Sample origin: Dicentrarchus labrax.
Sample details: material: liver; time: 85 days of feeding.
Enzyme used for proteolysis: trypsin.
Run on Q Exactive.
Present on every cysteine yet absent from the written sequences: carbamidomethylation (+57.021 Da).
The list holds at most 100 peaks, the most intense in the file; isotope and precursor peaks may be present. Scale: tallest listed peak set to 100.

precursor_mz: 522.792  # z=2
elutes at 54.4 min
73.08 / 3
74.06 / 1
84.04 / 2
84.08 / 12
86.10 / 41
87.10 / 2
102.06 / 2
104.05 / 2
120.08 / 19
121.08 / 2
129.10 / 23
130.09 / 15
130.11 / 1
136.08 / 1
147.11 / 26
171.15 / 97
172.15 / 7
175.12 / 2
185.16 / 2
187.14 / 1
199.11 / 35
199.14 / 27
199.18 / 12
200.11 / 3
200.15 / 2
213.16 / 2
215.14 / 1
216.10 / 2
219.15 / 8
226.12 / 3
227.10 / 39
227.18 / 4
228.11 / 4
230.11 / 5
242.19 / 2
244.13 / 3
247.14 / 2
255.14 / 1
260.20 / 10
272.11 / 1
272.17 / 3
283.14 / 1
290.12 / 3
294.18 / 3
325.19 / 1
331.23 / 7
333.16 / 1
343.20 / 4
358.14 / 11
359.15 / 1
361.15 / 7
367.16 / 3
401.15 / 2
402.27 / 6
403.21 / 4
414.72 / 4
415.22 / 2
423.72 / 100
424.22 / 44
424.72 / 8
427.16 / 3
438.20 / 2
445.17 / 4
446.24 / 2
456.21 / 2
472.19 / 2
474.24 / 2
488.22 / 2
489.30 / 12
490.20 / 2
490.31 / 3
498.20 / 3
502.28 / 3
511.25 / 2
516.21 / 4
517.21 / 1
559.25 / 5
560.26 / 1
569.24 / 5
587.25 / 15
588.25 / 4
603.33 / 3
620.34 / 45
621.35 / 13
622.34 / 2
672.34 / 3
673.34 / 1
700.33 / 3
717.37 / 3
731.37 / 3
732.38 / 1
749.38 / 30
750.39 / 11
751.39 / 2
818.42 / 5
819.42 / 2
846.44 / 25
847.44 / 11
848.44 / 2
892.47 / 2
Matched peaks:
- 147.11: y(1) +K
- 260.20: y(2) +L
- 331.23: y(3) +A
- 402.27: y(4) +A
- 489.30: y(5) +S
- 620.34: y(6) +M
- 749.38: y(7) +E
- 846.44: y(8) +P
- 423.72: y(8) 2+
- 199.14: b(2) +VV
- 129.10: y(1)-H2O
- 130.09: y(1)-NH3
- 242.19: y(2)-H2O
- 731.37: y(7)-H2O
- 414.72: y(8)-H2O 2+
- 171.15: a(2)
- 199.11: int. PE-CO
- 227.10: int. PE
- 230.11: int. SAA
- 272.11: int. MSA-H2O
- 290.12: int. MSA
- 343.20: int. SAAL
- 358.14: int. PEM
- 361.15: int. MSAA
- 445.17: int. PEMS
- 516.21: int. PEMSA
- 587.25: int. PEMSAA
- 84.04: imm(E-H2O)
- 84.08: imm(K-NH3)
- 86.10: imm(L/I)
- 102.06: imm(E)
- 104.05: imm(M)
- 87.10: imm(L/I) M+1
- 130.11: y(1)-H2O M+1
- 172.15: a(2) M+1
- 200.11: int. PE-CO M+1
- 200.15: b(2) M+1
- 228.11: int. PE M+1
- 359.15: int. PEM M+1
- 415.22: y(8)-H2O 2+ M+1
- 424.22: y(8) 2+ M+1
- 424.72: y(8) 2+ M+2
- 490.31: y(5) M+1
- 517.21: int. PEMSA M+1
- 588.25: int. PEMSAA M+1
- 621.35: y(6) M+1
- 622.34: y(6) M+2
- 732.38: y(7)-H2O M+1
- 750.39: y(7) M+1
- 751.39: y(7) M+2
- 847.44: y(8) M+1
- 848.44: y(8) M+2
Best hit: VVPEMSAALK (99%)
PTMs: none
Elemental formula: C46H81N11O14S
Calculated monoisotopic mass: 1043.5685 Da
Backbone bonds with an ion: 8 of 9
Observed mass: 1043.569 Da